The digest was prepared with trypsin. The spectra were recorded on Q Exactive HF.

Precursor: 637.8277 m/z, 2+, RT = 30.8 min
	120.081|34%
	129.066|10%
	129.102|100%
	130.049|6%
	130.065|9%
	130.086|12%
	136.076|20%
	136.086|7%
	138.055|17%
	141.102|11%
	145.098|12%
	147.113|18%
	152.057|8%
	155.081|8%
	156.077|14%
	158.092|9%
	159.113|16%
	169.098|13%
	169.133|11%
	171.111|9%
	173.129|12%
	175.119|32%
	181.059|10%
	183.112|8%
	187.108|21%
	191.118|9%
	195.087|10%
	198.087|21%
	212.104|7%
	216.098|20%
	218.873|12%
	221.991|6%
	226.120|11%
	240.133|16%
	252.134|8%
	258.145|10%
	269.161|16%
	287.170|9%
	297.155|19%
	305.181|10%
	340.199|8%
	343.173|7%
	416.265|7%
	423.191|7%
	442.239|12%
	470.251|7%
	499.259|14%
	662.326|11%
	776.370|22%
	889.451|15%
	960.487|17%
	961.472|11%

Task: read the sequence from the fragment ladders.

The precursor sits at m/z 637.8277 with charge 2+, so the neutral mass is 1273.641 Da.

With water plus a proton (19.018) as the starting point, the y ladder from the C-terminus reads:
y1 147.113: +128.095 = K
y3 305.181: +158.068 = perhaps A + S, or G + T (order unknown)
y4 442.239: +137.058 = H
y5 499.259: +57.020 = G
y6 662.326: +163.067 = Y
y7 776.370: +114.044 = N
y8 889.451: +113.081 = L/I
y9 960.487: +71.036 = A
From the last y ion to the intact peptide (MH+): 314.16 = perhaps K + W (order unknown)

b ladder, read from the N-terminal end, beginning with a proton (1.007):
b(n) 129.066: +128.059 = perhaps Q, or A + G (order unknown)
b(n) 216.098: +87.032 = S

From b 216.098, y 960.487 and the neutral mass: 99.07 = V

Together the steps give [128.059]SVALNYGH[158.068]K, with each open stretch written as its mass. Any L could be I.

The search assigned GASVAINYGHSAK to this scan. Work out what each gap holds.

The gap of 128.059 is GA, calculated 128.059.
The gap of 158.068 is SA, calculated 158.069.
Calculated mass 1273.641 Da; observed 1273.641 Da.

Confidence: firm, 99%
Labelled peaks: 129.07 is b_2, 129.10 is y_1-H2O, 130.09 is y_1-NH3, 136.08 is imm(Y), 147.11 is y_1, 198.09 is b_3-H2O, 216.10 is b_3, 240.13 is internal-ASV-H2O, 258.15 is internal-ASV, 287.17 is y_3-H2O, 297.16 is b_4-H2O, 305.18 is y_3, 442.24 is y_4, 499.26 is y_5, 662.33 is y_6, 776.37 is y_7, 889.45 is y_8, 960.49 is y_9